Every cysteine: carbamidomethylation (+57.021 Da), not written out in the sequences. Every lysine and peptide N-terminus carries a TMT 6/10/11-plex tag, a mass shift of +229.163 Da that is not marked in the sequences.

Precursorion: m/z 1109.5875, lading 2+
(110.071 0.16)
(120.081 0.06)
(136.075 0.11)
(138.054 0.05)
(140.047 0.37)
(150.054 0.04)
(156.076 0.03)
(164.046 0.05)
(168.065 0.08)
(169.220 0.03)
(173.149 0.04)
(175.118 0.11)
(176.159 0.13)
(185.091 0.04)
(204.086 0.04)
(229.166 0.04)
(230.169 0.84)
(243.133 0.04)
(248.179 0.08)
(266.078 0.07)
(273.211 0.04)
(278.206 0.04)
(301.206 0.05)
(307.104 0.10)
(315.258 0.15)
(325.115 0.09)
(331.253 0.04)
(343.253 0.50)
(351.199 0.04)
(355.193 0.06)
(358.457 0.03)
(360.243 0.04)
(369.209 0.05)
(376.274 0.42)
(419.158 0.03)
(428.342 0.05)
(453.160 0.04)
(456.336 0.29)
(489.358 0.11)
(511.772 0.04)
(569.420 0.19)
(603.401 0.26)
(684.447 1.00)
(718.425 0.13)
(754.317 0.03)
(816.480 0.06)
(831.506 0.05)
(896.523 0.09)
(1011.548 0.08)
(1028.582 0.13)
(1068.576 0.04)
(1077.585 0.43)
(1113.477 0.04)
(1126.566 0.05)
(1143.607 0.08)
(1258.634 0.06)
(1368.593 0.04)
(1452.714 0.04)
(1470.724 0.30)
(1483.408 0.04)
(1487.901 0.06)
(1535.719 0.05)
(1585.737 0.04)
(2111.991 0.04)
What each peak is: cleaved tag 230.17, a1 315.26, b1 343.25, y1 376.27, a2 428.34, b2 456.34, y2 489.36, b3 569.42, y3 603.40, b4 684.45, y4 718.43, y5 831.51, b6 896.52, b7 1011.55, prec-CH4SO(2+) 1077.59, y9-CH4SO 1258.63, y11-CH4SO 1470.72, y12-CH4SO 1585.74
Plausible peptides:
* LLLDPDDDNM[+15.9949]IDNLK | 0.99
Precursor error: +0.0 ppm
Share of listed intensity explained: 63%
Cleavages seen: 11 of 14
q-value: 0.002
Protein: procollagen-proline 3-dioxygenase (NEMVEDRAFT_v1g182009, A7RU51)
Species: Nematostella vectensis
Neutral mass: 2217.160 Da
Order not fixed by the main ion series: P5-D6, D8-M10

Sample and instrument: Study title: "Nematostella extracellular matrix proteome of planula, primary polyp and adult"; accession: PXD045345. The sample was obtained from Nematostella vectensis. The sample: material: decellularized mesoglea (extracellular matrix). The proteins underwent trypsin digestion. Instrument for these spectra: Q Exactive.